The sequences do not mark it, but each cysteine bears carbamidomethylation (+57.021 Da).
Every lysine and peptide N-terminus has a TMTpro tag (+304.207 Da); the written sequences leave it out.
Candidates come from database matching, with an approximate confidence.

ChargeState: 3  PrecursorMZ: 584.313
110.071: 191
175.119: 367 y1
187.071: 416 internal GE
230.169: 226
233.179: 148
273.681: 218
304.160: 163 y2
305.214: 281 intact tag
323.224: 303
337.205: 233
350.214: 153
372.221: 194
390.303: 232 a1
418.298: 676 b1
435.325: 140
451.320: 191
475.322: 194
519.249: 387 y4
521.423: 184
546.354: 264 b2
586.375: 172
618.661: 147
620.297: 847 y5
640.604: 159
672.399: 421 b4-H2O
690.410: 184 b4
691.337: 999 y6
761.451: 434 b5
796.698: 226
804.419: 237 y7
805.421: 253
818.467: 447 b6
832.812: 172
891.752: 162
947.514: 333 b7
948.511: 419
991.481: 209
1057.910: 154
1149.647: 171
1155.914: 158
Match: IQGSAGEIATSQER (secure, 99%)
Chemical formula: C66[13C]7H124N20[15N]2O27; Calculated monoisotopic mass: 1749.9182 Da; Explained intensity: 58%; Bonds covered: 11 of 13; Observed mass: 1749.917 Da; Order not fixed by the main ion series: G3-S4, S11-Q12

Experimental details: Derived from Homo sapiens. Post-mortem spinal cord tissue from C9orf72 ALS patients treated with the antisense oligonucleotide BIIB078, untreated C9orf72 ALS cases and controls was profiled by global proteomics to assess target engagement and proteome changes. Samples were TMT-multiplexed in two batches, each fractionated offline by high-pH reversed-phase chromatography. Sample details: run type: fraction series; material: spinal cord tissue; extract: high-pH reversed-phase peptide fraction; fraction: 54. Protease for the digest: trypsin. Acquired on Orbitrap Astral with HCD.